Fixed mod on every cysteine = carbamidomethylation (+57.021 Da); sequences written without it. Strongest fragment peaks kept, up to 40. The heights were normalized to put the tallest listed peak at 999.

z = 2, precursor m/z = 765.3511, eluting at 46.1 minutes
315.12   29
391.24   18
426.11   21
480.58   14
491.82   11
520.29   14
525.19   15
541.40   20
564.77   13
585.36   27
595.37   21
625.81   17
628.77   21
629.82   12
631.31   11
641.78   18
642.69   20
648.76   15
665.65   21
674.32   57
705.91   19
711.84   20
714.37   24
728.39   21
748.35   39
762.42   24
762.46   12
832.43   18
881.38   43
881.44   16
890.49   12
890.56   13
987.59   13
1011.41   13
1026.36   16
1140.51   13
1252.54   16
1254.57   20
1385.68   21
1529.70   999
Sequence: (pyro)-QAY(ph)VDKLEELMK
Chance of being right: 0.90
Molecular formula: C65H105N14O24PS | Precursor error: -0.5 ppm | Share of listed intensity explained: 70% | Bonds covered: 9 of 11 | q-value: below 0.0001 | Protein: Heat shock protein 105 kDa (HSPH1, Q92598) | Order not fixed by the main ion series: Q1-A2, M11-K12
Matched peaks:
  1529.70 parent
  674.32 y10 2+
  881.38 b7
  762.42 y6
  426.11 b3
  391.24 y3
  1252.54 b10
  525.19 b4
  520.29 y4
  890.49 y7
  631.31 y5-H2O

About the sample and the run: Organism(s): Homo sapiens. Sample details: strain: HEK293T; material: cell lysate; extract: TiO2 phosphopeptide enrichment. Peptides were generated by digestion with trypsin.